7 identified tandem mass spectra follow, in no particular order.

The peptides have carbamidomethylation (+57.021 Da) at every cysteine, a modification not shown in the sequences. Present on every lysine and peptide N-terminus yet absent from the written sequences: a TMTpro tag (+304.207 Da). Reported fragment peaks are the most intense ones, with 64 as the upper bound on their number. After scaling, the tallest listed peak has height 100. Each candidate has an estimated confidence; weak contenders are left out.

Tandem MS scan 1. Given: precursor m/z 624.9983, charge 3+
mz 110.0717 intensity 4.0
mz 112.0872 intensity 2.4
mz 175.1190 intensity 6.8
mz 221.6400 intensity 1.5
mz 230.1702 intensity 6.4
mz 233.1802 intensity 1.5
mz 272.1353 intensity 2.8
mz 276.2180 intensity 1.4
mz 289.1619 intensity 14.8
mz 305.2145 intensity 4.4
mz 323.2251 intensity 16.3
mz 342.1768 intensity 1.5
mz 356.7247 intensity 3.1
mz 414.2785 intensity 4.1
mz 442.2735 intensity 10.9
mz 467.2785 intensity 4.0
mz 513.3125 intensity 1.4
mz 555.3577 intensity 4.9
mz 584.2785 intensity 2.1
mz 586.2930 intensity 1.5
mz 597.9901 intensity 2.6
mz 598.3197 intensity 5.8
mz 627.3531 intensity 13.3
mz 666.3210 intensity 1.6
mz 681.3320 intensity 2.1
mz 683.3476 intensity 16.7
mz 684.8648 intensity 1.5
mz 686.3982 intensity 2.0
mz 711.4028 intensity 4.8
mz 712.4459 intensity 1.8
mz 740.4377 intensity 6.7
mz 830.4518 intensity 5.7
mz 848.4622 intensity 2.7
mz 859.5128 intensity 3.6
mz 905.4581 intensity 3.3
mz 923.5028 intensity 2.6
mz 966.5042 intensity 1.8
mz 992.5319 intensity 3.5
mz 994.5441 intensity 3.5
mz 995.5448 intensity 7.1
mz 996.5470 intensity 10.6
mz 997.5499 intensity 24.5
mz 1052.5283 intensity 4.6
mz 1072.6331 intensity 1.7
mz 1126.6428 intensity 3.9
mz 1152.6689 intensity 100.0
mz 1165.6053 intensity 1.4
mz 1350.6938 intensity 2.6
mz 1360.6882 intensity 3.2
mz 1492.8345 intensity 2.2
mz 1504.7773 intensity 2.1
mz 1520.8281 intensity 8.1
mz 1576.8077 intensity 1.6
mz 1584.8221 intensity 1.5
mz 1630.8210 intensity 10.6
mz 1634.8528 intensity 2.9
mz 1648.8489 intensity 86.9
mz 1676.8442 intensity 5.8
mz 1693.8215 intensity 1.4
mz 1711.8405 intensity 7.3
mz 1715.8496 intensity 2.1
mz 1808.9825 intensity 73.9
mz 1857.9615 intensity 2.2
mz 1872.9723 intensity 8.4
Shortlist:
1) HANIFM[+15.9949]RPPAENR (secure)
Chemical formula: C75[13C]7H130N24[15N]2O22S; Cleavages seen: 8 of 12; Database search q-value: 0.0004; Source protein: Matrix Gla protein (MGP, A0A9F2PLX0); Residues the ladder does not order: F5-R7, P9-E11
Fragment matches: 175.1190 y1; 289.1619 y2; 586.2930 y5; 683.3476 y6; 342.1768 y6²⁺; 1360.6882 y11; 442.2735 b1; 221.6400 b1²⁺; 513.3125 b2; 627.3531 b3; 740.4377 b4; 1584.8221 b11; 272.1353 y2-NH3; 666.3210 y6-NH3; 1126.6428 b7-CH4SO; 1520.8281 b11-CH4SO; 414.2785 a1; 712.4459 a4; 1872.9723 precursor; 110.0717 imm(H); 112.0872 imm(R-NH3); 305.2145 tag ion

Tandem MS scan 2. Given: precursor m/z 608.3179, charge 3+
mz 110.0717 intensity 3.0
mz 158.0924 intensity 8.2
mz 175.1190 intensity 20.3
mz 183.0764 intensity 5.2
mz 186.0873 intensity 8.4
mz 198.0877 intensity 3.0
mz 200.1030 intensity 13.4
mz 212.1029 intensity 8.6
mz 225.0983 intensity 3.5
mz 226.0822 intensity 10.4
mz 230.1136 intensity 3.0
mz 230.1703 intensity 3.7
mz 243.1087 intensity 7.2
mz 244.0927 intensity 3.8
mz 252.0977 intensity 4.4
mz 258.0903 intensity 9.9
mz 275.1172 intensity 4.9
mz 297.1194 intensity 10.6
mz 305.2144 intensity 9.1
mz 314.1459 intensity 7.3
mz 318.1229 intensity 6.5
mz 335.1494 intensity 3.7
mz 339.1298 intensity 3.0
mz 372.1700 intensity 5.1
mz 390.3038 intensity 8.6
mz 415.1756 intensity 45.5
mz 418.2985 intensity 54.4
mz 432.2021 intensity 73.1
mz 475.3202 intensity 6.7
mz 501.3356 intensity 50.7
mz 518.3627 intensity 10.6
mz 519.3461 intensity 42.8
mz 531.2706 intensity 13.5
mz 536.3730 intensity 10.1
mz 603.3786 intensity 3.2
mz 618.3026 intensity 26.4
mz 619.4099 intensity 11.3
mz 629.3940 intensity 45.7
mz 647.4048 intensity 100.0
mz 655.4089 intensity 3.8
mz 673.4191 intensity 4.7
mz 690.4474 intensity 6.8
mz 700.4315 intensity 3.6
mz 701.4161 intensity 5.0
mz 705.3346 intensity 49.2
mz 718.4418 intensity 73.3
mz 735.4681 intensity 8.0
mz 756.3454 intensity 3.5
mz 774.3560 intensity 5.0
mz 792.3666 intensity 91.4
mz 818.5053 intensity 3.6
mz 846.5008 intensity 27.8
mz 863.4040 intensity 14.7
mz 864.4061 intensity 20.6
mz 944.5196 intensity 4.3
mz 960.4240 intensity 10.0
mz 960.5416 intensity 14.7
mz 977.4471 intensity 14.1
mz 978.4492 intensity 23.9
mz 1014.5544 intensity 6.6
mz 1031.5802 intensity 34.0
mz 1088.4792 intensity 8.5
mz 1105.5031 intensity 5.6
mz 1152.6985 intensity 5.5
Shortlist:
1) LTQAQNASSSVPCR (secure)
Chemical formula: C68[13C]7H128N22[15N]2O26S; Cleavages seen: 13 of 13; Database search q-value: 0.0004; Source protein: Sorbin and SH3 domain-containing protein 2 isoform X1 (SORBS2, A0A9F5MUI1); Residues the ladder does not order: none
Fragment matches: 175.1190 y1; 335.1494 y2; 432.2021 y3; 531.2706 y4; 618.3026 y5; 705.3346 y6; 792.3666 y7; 863.4040 y8; 977.4471 y9; 1105.5031 y10; 418.2985 b1; 519.3461 b2; 647.4048 b3; 718.4418 b4; 846.5008 b5; 960.5416 b6; 1031.5802 b7; 158.0924 y1-NH3; 318.1229 y2-NH3; 415.1756 y3-NH3; 774.3560 y7-H2O; 960.4240 y9-NH3; 1088.4792 y10-NH3; 501.3356 b2-H2O; 629.3940 b3-H2O; 700.4315 b4-H2O; 701.4161 b4-NH3; 1014.5544 b7-NH3; 390.3038 a1; 619.4099 a3; 690.4474 a4; 818.5053 a5; 186.0873 internal-NA; 200.1030 internal-QA; 212.1029 internal-TQ-H2O; 230.1136 internal-TQ; 243.1087 internal-QN; 258.0903 internal-PC; 314.1459 internal-AQN; 305.2144 tag ion

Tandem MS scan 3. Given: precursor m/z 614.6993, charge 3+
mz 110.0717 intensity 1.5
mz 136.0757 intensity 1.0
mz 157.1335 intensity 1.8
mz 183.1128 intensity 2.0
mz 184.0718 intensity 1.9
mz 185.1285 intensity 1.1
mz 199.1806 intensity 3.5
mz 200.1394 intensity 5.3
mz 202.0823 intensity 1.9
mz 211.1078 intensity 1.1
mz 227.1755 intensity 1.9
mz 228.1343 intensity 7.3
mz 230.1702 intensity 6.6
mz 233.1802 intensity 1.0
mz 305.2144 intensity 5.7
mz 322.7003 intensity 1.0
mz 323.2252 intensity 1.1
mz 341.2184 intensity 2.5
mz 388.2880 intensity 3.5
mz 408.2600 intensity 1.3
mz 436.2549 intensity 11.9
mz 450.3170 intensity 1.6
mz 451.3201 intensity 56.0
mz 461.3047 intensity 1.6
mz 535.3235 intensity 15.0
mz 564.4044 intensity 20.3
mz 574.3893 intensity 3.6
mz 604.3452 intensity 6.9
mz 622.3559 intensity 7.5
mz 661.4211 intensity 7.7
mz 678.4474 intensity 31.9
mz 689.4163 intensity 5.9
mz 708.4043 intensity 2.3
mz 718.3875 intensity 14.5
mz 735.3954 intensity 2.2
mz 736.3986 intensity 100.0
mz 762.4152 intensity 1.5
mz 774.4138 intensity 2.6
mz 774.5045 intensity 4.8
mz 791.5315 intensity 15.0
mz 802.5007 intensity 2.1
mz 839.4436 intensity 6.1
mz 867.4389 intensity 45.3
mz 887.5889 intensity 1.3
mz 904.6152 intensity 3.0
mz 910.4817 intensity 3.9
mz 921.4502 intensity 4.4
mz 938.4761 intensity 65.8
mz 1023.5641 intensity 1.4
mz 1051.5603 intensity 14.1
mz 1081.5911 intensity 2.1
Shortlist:
1) MVSNMAIINIK (secure)
Chemical formula: C69[13C]14H146N16[15N]4O21S2; Cleavages seen: 10 of 10; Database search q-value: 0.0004; Source protein: Alpha-2-macroglobulin (LOC103057914, A0A9F5J5F3); Residues the ladder does not order: none
Fragment matches: 451.3201 y1; 564.4044 y2; 678.4474 y3; 791.5315 y4; 904.6152 y5; 436.2549 b1; 535.3235 b2; 622.3559 b3; 736.3986 b4; 867.4389 b5; 938.4761 b6; 1051.5603 b7; 661.4211 y3-NH3; 774.5045 y4-NH3; 887.5889 y5-NH3; 604.3452 b3-H2O; 718.3875 b4-H2O; 921.4502 b6-NH3; 408.2600 a1; 708.4043 a4; 839.4436 a5; 910.4817 a6; 1023.5641 a7; 157.1335 internal-AI-CO; 184.0718 internal-SN-H2O; 185.1285 internal-AI; 199.1806 internal-II-CO; 200.1394 internal-IN-CO; 202.0823 internal-SN; 227.1755 internal-II; 228.1343 internal-IN; 341.2184 internal-IIN; 305.2144 tag ion

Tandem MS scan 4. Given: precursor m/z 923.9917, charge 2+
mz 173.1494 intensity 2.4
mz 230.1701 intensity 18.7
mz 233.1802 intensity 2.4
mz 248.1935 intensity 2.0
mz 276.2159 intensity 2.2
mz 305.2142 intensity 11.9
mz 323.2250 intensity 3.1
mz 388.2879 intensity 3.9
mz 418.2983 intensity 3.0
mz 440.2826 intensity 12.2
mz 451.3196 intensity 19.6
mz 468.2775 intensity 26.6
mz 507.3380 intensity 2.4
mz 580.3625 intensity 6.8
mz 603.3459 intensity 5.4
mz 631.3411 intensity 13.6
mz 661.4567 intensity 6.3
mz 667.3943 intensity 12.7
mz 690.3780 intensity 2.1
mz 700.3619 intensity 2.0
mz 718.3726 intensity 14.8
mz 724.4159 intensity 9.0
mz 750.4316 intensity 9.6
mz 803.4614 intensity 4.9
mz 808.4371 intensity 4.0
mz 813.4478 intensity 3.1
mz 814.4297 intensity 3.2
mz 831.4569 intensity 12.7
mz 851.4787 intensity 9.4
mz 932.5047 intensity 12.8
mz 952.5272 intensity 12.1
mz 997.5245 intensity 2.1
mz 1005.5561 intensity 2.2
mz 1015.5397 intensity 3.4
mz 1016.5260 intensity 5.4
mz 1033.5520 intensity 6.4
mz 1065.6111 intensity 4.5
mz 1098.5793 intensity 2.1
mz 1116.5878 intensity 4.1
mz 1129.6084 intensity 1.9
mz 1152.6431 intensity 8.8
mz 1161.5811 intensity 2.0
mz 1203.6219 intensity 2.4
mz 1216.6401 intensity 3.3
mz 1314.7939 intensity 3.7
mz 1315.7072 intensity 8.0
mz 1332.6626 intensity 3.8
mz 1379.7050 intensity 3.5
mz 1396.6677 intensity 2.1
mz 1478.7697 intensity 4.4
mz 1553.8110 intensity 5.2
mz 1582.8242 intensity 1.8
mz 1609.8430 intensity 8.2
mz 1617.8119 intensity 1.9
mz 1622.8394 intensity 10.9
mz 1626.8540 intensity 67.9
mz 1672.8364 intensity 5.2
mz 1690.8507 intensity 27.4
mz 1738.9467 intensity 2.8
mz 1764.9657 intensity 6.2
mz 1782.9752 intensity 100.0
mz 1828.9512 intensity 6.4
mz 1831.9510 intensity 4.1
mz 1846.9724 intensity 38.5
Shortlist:
1) YYSLTTM[+15.9949]SEK (secure)
Chemical formula: C70[13C]14H133N13[15N]4O26S; Cleavages seen: 9 of 9; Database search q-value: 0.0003; Source protein: Creatine kinase S-type, mitochondrial (CKMT2, A0A9F2N2V7); Residues the ladder does not order: none
Fragment matches: 451.3196 y1; 580.3625 y2; 667.3943 y3; 814.4297 y4; 1016.5260 y6; 1129.6084 y7; 1216.6401 y8; 1379.7050 y9; 468.2775 b1; 631.3411 b2; 718.3726 b3; 831.4569 b4; 932.5047 b5; 1033.5520 b6; 1396.6677 b9; 750.4316 y4-CH4SO; 851.4787 y5-CH4SO; 952.5272 y6-CH4SO; 1065.6111 y7-CH4SO; 1152.6431 y8-CH4SO; 1315.7072 y9-CH4SO; 700.3619 b3-H2O; 813.4478 b4-H2O; 1015.5397 b6-H2O; 1116.5878 b7-CH4SO; 1203.6219 b8-CH4SO; 1332.6626 b9-CH4SO; 440.2826 a1; 603.3459 a2; 690.3780 a3; 803.4614 a4; 1005.5561 a6; 1846.9724 precursor; 305.2142 tag ion

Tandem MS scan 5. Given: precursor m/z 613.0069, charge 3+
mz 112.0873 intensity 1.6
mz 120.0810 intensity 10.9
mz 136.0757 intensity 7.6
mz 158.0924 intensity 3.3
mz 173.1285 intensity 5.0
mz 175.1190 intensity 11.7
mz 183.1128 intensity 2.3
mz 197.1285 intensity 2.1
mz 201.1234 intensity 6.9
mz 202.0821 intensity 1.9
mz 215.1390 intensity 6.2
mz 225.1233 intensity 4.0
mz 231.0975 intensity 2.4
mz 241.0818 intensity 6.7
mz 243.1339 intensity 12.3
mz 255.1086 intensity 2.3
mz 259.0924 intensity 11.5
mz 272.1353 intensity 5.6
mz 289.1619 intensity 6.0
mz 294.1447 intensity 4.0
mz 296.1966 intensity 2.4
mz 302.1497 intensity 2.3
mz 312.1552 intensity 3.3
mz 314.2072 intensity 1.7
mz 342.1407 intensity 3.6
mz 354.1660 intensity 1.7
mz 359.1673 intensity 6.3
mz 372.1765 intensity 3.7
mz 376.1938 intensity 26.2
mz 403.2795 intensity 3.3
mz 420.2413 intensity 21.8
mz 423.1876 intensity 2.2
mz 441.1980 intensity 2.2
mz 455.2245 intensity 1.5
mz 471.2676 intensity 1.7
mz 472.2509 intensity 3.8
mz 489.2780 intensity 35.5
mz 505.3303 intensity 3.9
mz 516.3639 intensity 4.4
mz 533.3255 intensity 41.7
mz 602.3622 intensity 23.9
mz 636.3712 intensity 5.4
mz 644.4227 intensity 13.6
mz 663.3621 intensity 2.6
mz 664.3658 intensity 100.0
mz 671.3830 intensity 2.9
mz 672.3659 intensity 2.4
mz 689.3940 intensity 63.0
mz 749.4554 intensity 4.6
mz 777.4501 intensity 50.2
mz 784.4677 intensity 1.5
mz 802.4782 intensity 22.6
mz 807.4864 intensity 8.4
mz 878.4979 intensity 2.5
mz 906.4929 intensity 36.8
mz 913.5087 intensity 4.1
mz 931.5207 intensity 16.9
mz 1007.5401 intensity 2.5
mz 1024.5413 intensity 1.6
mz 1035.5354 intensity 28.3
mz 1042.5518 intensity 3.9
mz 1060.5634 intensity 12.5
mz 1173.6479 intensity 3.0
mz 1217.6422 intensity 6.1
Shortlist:
1) DIMLEELSLLSNR (secure)
Chemical formula: C73[13C]7H138N18[15N]2O26S; Cleavages seen: 12 of 12; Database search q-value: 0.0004; Source protein: Myozenin-2 (MYOZ2, A0A9F2R268); Residues the ladder does not order: none
Fragment matches: 175.1190 y1; 289.1619 y2; 376.1938 y3; 489.2780 y4; 602.3622 y5; 689.3940 y6; 802.4782 y7; 931.5207 y8; 1060.5634 y9; 1173.6479 y10; 420.2413 b1; 533.3255 b2; 664.3658 b3; 777.4501 b4; 906.4929 b5; 1035.5354 b6; 158.0924 y1-NH3; 272.1353 y2-NH3; 359.1673 y3-NH3; 471.2676 y4-H2O; 472.2509 y4-NH3; 671.3830 y6-H2O; 672.3659 y6-NH3; 784.4677 y7-H2O; 913.5087 y8-H2O; 1042.5518 y9-H2O; 1217.6422 b8-H2O; 505.3303 a2; 636.3712 a3; 749.4554 a4; 878.4979 a5; 1007.5401 a6; 173.1285 internal-LS-CO; 183.1128 internal-LS-H2O; 201.1234 internal-LS; 202.0821 internal-SN; 215.1390 internal-LE-CO; 225.1233 internal-LE-H2O; 231.0975 internal-EE-CO; 241.0818 internal-EE-H2O; 243.1339 internal-LE; 259.0924 internal-EE; 296.1966 internal-LSL-H2O; 314.2072 internal-LSL; 354.1660 internal-LEE-H2O; 372.1765 internal-LEE; 112.0873 imm(R-NH3)

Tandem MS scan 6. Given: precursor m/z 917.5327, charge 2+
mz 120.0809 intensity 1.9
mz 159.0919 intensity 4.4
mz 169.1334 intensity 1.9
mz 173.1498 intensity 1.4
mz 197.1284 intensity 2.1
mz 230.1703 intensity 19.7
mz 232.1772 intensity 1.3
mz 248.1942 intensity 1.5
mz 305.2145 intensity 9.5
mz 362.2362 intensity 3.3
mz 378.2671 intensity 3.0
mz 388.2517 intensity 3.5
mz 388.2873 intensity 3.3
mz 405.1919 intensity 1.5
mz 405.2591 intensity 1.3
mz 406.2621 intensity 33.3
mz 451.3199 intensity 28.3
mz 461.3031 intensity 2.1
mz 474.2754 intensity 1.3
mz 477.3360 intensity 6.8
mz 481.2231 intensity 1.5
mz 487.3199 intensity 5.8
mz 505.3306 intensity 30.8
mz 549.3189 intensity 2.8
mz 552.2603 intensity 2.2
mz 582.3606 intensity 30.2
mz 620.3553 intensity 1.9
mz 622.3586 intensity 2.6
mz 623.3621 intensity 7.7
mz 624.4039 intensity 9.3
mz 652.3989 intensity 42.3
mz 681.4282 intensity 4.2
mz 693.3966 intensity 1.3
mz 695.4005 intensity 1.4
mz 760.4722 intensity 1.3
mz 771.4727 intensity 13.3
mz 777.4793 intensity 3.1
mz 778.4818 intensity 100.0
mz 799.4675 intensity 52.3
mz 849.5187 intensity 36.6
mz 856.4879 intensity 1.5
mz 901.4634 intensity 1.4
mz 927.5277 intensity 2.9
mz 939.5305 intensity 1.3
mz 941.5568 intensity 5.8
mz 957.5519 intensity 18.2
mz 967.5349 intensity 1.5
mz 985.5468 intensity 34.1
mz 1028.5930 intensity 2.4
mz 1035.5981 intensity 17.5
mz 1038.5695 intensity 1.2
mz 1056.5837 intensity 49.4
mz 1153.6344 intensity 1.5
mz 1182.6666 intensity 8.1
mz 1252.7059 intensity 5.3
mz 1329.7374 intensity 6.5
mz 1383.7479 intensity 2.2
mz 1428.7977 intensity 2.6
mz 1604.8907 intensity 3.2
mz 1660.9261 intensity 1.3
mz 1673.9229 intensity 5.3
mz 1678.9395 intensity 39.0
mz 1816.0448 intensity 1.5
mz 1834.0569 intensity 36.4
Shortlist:
1) TVFFWAPVMK (secure)
Chemical formula: C78[13C]14H138N14[15N]4O18S; Cleavages seen: 9 of 9; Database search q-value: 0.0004; Source protein: Mitochondrial pyruvate carrier (MPC2, A0A9F2R2T0); Residues the ladder does not order: none
Fragment matches: 451.3199 y1; 582.3606 y2; 681.4282 y3; 778.4818 y4; 849.5187 y5; 1035.5981 y6; 1182.6666 y7; 1329.7374 y8; 1428.7977 y9; 406.2621 b1; 505.3306 b2; 652.3989 b3; 799.4675 b4; 985.5468 b5; 1056.5837 b6; 1153.6344 b7; 1252.7059 b8; 1383.7479 b9; 760.4722 y4-H2O; 487.3199 b2-H2O; 967.5349 b5-H2O; 1038.5695 b6-H2O; 378.2671 a1; 477.3360 a2; 624.4039 a3; 771.4727 a4; 957.5519 a5; 1028.5930 a6; 1834.0569 precursor; 169.1334 internal-PV-CO; 197.1284 internal-PV; 405.1919 internal-FWA; 481.2231 internal-FFW; 552.2603 internal-FFWA; 120.0809 imm(F); 159.0919 imm(W); 305.2145 tag ion

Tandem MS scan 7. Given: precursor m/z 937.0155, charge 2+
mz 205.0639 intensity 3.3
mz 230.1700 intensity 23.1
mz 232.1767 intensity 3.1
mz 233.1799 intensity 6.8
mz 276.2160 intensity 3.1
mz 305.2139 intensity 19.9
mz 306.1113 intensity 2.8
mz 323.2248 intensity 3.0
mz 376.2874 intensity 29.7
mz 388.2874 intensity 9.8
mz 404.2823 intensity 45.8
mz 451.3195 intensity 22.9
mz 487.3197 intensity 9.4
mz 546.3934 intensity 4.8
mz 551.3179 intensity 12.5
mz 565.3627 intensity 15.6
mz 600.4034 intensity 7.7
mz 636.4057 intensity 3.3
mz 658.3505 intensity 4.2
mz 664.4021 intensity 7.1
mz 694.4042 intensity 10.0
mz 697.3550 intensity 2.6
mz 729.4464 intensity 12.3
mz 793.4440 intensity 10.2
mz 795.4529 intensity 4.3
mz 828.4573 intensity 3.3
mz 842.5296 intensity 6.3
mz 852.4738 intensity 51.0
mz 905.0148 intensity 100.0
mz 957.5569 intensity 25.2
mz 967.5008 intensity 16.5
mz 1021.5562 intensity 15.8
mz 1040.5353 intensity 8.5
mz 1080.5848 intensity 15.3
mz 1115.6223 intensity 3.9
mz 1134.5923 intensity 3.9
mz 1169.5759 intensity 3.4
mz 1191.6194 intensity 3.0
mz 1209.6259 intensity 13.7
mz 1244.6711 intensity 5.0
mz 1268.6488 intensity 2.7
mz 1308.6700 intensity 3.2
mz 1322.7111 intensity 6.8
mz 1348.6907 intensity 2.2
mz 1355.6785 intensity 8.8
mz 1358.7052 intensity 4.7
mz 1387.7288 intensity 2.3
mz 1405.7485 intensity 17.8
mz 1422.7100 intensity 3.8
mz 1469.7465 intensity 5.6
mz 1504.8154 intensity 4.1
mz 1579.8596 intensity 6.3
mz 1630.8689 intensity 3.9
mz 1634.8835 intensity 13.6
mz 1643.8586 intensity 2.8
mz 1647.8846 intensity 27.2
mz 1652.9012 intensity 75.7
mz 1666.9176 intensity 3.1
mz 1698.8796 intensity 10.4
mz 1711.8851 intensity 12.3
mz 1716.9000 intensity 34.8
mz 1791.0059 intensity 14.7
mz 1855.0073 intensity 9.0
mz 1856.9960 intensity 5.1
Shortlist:
1) VM[+15.9949]IELDGTENK (secure)
Chemical formula: C68[13C]14H139N15[15N]4O27S; Cleavages seen: 10 of 10; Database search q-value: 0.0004; Source protein: Alpha-enolase (LOC103048343, A0A9F2WH56); Residues the ladder does not order: none
Fragment matches: 451.3195 y1; 565.3627 y2; 694.4042 y3; 795.4529 y4; 852.4738 y5; 967.5008 y6; 1080.5848 y7; 1209.6259 y8; 1322.7111 y9; 1469.7465 y10; 404.2823 b1; 551.3179 b2; 664.4021 b3; 793.4440 b4; 1021.5562 b6; 1308.6700 b9; 1422.7100 b10; 1191.6194 y8-H2O; 1405.7485 y10-CH4SO; 487.3197 b2-CH4SO; 600.4034 b3-CH4SO; 729.4464 b4-CH4SO; 842.5296 b5-CH4SO; 957.5569 b6-CH4SO; 1115.6223 b8-CH4SO; 1244.6711 b9-CH4SO; 1358.7052 b10-CH4SO; 376.2874 a1; 636.4057 a3; 905.0148 precursor-CH4SO²⁺; 305.2139 tag ion

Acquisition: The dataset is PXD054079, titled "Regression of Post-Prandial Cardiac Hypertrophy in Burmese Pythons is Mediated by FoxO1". Source species: Python bivittatus. The proteins were cleaved with trypsin. Which instrument? Q Exactive HF-X. Fragments with a clear isotope pattern were recalculated as singly charged ions.